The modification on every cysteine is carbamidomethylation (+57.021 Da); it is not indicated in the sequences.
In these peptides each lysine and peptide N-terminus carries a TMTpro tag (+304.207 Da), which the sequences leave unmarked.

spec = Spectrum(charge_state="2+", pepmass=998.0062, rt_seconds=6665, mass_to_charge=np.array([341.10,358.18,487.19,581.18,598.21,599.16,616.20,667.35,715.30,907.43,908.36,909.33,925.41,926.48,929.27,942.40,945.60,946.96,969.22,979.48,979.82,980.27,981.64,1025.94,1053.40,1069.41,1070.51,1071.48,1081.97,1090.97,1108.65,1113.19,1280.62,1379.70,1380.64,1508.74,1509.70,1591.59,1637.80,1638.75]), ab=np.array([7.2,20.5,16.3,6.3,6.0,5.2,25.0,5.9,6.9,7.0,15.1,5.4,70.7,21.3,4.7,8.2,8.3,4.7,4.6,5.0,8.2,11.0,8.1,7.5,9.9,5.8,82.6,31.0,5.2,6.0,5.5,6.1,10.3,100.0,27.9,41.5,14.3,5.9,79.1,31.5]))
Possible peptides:
1. VFDEFQPLVEEPQN - very high
PTMs: only the fixed ones | Molecular formula: C85[13C]7H136N18[15N]2O29 | Calculated mass: 1993.9958 Da | Error: +1.0 ppm | Intensity explained: 86% | Backbone bonds with an ion: 7 of 13 | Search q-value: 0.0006 | Precursor neutral mass: 1993.998 Da | Specificity: one end was not made by the enzyme
Peaks accounted for: 358.18 = y3 +PQN, 487.19 = y4 +E, 616.20 = y5 +E, 715.30 = y6 +V, 925.41 = y8 +PL, 1591.59 = y13, 942.40 = b5, 1070.51 = b6 +Q, 1280.62 = b8 +PL, 1379.70 = b9 +V, 1508.74 = b10 +E, 1637.80 = b11 +E, 341.10 = y3-17, 598.21 = y5-18, 907.43 = y8-18, 908.36 = y8-17, 1053.40 = y9 or b6-17, 909.33 = y8-17 isotope, 926.48 = y8 isotope, 1071.48 = b6 isotope, 1380.64 = b9 isotope, 1509.70 = b10 isotope, 1638.75 = b11 isotope

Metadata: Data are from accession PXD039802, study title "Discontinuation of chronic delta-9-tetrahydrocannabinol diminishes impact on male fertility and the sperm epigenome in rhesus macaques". Sampled organism(s): Macaca mulatta. Adult male rhesus macaques consumed daily THC edibles with stepwise dose increases, then stopped THC; each animal served as its own control. Seminal fluid was sampled before THC, at moderate and heavy THC doses, and after discontinuation, and compared by TMT quantitative proteomics. Sample details: run type: fraction series; material: seminal fluid; mixed conditions: pre-THC, moderate THC, heavy THC and post-discontinuation samples plus pooled reference. The protein sample was treated with trypsin for digestion. Acquisition was done on Orbitrap Fusion. Fragment m/z values are accurate only to about 0.5.